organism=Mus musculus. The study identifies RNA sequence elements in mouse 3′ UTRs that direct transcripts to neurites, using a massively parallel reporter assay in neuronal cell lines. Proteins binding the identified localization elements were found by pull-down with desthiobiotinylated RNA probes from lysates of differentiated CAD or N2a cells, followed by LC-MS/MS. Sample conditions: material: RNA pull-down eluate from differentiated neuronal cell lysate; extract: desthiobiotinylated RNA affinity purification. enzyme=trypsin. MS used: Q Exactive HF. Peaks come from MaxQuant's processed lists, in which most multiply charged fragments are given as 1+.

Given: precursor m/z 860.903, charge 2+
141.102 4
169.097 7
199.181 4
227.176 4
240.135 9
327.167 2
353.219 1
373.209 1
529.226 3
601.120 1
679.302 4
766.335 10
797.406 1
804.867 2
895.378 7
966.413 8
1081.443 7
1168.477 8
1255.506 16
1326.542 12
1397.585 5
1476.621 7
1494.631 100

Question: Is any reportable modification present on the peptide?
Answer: No, none.

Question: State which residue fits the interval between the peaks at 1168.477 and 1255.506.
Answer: The step is 87.029; serine (S) has residue mass 87.032 and matches it.

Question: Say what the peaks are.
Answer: 679.30 -> y7, 766.34 -> y8 +S, 895.38 -> y9 +E, 966.41 -> y10 +A, 1081.44 -> y11 +D, 1168.48 -> y12 +S, 1255.51 -> y13 +S, 1326.54 -> y14 +A, 1397.59 -> y15 +A, 1494.63 -> y16 +P, 227.18 -> b2 +LL, 1476.62 -> y16-H2O, 199.18 -> a2, 141.10 -> int(PA-CO), 169.10 -> int(PA), 240.14 -> int(PAA), 327.17 -> int(PAAS), 353.22 -> int(LPAA), 529.23 -> int(PAASSD)

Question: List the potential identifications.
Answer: LLPAASSDAESGTGSSDR
Chance of being right: 99%

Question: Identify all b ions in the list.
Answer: b2.